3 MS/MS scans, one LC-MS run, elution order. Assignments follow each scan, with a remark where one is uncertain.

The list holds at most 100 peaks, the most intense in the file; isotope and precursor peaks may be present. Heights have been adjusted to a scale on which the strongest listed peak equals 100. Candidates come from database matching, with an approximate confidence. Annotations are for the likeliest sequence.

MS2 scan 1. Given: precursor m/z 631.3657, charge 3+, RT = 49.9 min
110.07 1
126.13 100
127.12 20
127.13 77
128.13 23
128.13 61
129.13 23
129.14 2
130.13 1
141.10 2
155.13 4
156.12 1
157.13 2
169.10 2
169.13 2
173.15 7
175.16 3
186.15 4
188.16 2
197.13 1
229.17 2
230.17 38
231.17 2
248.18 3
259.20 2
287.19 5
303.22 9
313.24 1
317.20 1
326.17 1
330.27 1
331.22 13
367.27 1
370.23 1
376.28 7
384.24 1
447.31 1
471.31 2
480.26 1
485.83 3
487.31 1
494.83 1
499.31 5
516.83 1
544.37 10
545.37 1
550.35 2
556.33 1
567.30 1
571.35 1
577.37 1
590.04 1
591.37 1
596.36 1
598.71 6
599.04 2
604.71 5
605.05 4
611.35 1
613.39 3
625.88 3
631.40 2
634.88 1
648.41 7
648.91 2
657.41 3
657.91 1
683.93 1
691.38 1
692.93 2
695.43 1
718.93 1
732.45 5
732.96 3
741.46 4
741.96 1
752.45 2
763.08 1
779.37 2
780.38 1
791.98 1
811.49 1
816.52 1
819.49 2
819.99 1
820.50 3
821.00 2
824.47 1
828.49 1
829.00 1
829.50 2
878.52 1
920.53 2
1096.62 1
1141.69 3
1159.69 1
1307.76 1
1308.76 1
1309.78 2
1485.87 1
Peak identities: 126.13 (tag reporter), 127.12 (tag reporter), 127.13 (tag reporter), 128.13 (tag reporter), 128.13 (tag reporter), 129.13 (tag reporter), 129.14 (tag reporter), 130.13 (tag reporter), 230.17 (tag ion), 231.17 (tag ion M+1), 303.22 (a1), 326.17 (internal PVE), 331.22 (b1), 376.28 (y1), 447.31 (y2), 471.31 (a3), 485.83 (y5-98^2), 499.31 (b3), 544.37 (y3), 545.37 (y3 M+1), 550.35 (y6-98^2), 591.37 (b7^2), 596.36 (b4), 598.71 (prec-98^3), 599.04 (prec-98^3 M+1), 613.39 (y4-98), 625.88 (b8-98^2), 648.41 (y8-98^2), 648.91 (y8-98^2 M+1), 683.93 (y9-98^2), 695.43 (b5), 732.45 (y10-98^2), 732.96 (y10-98^2 M+1), 824.47 (b6)
Match: [TMT6plex]-TPAPVEK[TMT6plex]S[Phospho]PAK[TMT6plex] (confidence 0.99)
Measured neutral mass: 1891.075 Da

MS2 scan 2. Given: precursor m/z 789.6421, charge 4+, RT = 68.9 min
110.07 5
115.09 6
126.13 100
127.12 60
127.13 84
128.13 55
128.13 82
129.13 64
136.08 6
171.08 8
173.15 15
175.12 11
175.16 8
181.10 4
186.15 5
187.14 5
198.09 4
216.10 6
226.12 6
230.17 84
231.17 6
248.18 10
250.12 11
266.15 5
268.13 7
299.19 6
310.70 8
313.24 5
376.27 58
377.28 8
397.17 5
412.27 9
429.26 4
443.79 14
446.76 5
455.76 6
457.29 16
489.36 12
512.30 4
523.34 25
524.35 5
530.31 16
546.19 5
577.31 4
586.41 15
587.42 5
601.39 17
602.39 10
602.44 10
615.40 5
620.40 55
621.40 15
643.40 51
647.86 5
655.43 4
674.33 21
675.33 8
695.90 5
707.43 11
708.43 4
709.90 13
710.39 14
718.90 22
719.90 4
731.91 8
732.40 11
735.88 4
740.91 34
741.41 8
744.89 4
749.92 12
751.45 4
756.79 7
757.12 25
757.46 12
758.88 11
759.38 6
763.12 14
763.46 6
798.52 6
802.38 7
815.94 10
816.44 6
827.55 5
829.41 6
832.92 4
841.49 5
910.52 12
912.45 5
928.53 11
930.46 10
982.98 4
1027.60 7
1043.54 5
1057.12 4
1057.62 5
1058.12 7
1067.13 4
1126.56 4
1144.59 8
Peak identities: 126.13 (tag reporter), 127.12 (tag reporter), 127.13 (tag reporter), 128.13 (tag reporter), 128.13 (tag reporter), 129.13 (tag reporter), 230.17 (tag ion), 231.17 (tag ion M+1), 310.70 (y3^2), 376.27 (y1), 377.28 (y1 M+1), 397.17 (b1), 412.27 (b2-98), 523.34 (y2), 524.35 (y2 M+1), 602.39 (y3-18), 620.40 (y3), 621.40 (y3 M+1), 707.43 (y4), 708.43 (y4 M+1), 709.90 (b10-98^2), 710.39 (b10-98^2 M+1), 758.88 (b10^2), 759.38 (b10^2 M+1)
Match: [TMT6plex]-S[Phospho]ISGTSTSEK[TMT6plex]PNSMDTANTSPFK[TMT6plex] at M+1 (confidence 0.75)
Measured neutral mass: 3154.539 Da (M+1 peak)

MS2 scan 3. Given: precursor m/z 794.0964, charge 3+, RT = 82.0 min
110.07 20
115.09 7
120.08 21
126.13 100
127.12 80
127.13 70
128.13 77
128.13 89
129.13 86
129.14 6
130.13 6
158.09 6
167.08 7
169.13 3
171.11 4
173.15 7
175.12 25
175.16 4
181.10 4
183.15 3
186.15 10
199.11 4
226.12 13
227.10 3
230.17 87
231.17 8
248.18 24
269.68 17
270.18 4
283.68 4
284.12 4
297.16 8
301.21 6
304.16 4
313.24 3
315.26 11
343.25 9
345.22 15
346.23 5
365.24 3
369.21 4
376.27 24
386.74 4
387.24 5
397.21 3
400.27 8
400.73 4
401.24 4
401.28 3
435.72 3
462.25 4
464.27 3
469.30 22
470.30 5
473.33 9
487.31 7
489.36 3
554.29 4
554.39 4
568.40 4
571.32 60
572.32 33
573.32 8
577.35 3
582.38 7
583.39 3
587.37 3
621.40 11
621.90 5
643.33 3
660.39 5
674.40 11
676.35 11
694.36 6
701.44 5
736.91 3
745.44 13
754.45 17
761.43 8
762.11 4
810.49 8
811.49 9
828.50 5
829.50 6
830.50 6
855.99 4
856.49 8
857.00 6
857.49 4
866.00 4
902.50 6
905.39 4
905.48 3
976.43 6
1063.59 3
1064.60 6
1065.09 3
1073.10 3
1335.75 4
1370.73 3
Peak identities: 126.13 (tag reporter), 127.12 (tag reporter), 127.13 (tag reporter), 128.13 (tag reporter), 128.13 (tag reporter), 129.13 (tag reporter), 129.14 (tag reporter), 130.13 (tag reporter), 158.09 (y1-17), 175.12 (y1), 230.17 (tag ion), 231.17 (tag ion M+1), 284.12 (internal PEG), 315.26 (a1), 343.25 (b1), 345.22 (y3), 346.23 (y3 M+1), 397.21 (internal PEGL), 400.27 (b2), 401.28 (b2 M+1), 469.30 (b3-18), 470.30 (b3-18 M+1), 487.31 (b3), 554.29 (y5-17), 571.32 (y5), 572.32 (y5 M+1), 573.32 (y5 M+2), 582.38 (b4-18), 583.39 (b4-18 M+1), 810.49 (b6-18), 811.49 (b6-18 M+1), 828.50 (b6), 829.50 (b6 M+1), 830.50 (b6 M+2), 855.99 (b12-98^2), 856.49 (b12-98^2 M+1), 857.00 (b12-98^2 M+2), 857.49 (b12-98^2 M+3)
Match: [TMT6plex]-IGSLIDVNQS[Phospho]K[TMT6plex]DPEGLR at M+1 (confidence 0.95)
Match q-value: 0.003
Measured neutral mass: 2379.267 Da (M+1 peak)

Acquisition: The sample derives from Homo sapiens. Recorded for this sample: strain: HuCCT1; material: biliary tract cancer cells; extract: IMAC phosphopeptide enrichment. Digestion: trypsin. Instrument = Q Exactive.